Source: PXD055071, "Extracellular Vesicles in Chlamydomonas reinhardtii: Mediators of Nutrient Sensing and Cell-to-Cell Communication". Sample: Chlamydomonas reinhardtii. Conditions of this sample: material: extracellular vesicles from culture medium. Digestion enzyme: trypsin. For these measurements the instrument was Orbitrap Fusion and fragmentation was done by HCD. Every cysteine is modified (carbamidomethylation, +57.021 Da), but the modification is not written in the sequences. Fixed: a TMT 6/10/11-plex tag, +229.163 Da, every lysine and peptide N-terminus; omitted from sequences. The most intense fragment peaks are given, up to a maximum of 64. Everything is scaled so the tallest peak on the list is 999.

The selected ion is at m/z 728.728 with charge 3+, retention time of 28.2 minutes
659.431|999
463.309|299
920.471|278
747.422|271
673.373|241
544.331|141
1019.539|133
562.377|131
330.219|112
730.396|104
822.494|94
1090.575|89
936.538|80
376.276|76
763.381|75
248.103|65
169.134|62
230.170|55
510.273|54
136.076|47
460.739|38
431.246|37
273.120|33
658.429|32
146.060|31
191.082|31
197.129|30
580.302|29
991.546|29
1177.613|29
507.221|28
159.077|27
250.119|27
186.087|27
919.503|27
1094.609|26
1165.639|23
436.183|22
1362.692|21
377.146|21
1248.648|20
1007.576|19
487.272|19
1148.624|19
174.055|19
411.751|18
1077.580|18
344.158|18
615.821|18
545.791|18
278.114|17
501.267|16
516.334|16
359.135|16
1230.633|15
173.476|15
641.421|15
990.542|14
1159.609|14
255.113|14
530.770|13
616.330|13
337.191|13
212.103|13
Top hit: NSIEGW(+3.99)VASANYPVSK
ID confidence: 0.90
Runners-up: -
Elemental formula: C92[13C]8H156N22[15N]2O30
Calculated mass: 2183.1628 Da
Cleavages seen: 14 of 15
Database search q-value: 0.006
Neutral mass: 2183.162 Da
Stretches of unproven order: N1-S2
Fragment ions:
659.431,y4
463.309,y2
920.471,b6
673.373,b4
544.331,b3
1019.539,b7
562.377,y3
330.219,y4^2+
730.396,b5
822.494,y5
1090.575,b8
936.538,y6
376.276,y1
248.103,internal GW(+3.99)
169.134,internal PV-CO
230.170,whole tag
136.076,imm. Y
431.246,b2
273.120,internal SAN
197.129,internal PV
991.546,a7
1177.613,b9
159.077,internal AS
250.119,internal NY-CO
186.087,internal AN
919.503,y6-NH3
1094.609,y8
1165.639,y9
436.183,internal SANY
1362.692,b11
377.146,internal EGW(+3.99)
1248.648,b10
1007.576,y7
1148.624,y9-NH3
411.751,y5^2+
1077.580,y8-NH3
344.158,internal ASAN
278.114,internal NY
516.334,a3
359.135,internal EGW(+3.99)-H2O
1230.633,b10-H2O
641.421,y4-H2O
990.542,y7-NH3